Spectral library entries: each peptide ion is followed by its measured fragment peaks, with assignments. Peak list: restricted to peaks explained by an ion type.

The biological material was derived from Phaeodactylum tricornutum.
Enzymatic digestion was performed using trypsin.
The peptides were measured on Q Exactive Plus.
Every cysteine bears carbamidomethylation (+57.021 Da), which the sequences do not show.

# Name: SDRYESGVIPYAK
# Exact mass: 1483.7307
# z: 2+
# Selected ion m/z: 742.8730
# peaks
129.102/55.8 [y1-H2O]
130.086/23.0 [y1-NH3]
136.075/27.3 [imm Y]
147.112/35.5 [y1]
200.138/13.3 [y2-H2O]
201.123/11.0 [y2-NH3]
218.149/65.1 [y2]
332.158/27.8 [PYA internal]
359.165/4.7 [b3]
381.211/15.3 [y3]
478.265/100.0 [y4]
591.343/4.4 [y5]
651.267/4.8 [b5]
767.332/22.8 [a7]
795.321/13.7 [b7]
866.397/18.6 [a8]
894.392/70.1 [b8]
979.481/63.1 [a9]
1007.476/96.6 [b9]
1239.584/13.6 [a11]
1267.572/11.7 [b11]
1310.632/6.9 [a12]
1338.617/5.0 [b12]
END
Est. probability: 99%

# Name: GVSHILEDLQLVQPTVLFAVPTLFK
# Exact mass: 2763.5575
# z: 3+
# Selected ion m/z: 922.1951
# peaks
199.107/16.5 [PT internal]
200.139/4.8 [VQ-CO internal]
201.123/14.8 [TV internal]
213.159/16.0 [LV internal]
228.134/24.0 [VQ internal]
242.149/15.3 [LQ internal]
280.165/23.8 [PTV-H2O internal]
294.180/22.2 [y2]
298.175/18.5 [PTV internal]
318.180/32.9 [FAV internal]
327.164/4.8 [QPT internal]
341.218/6.6 [QLV internal]
381.187/4.9 [b4]
411.260/12.3 [PTVL internal]
431.266/6.5 [VLFA internal]
459.262/5.3 [PTLF internal]
466.275/17.0 [a5]
482.758/22.1 [b9++]
494.268/23.3 [b5]
546.786/14.4 [b10++]
547.286/14.9 [b10++ isotope]
587.351/6.3 [y5-H2O]
603.327/6.7 [b11++]
605.364/100.0 [y5]
607.353/25.0 [b6]
704.433/20.9 [y6]
736.397/16.9 [b7]
775.473/24.5 [y7]
851.422/50.7 [b8]
946.499/11.5 [b9-H2O]
964.508/41.5 [b9]
1035.623/29.0 [y9]
1092.566/75.0 [b10]
1134.699/5.5 [y10]
1205.648/41.3 [b11]
1235.735/5.1 [y11]
1304.719/25.1 [b12]
1332.794/57.7 [y12]
1443.822/14.1 [y13-NH3]
END
Est. probability: 99%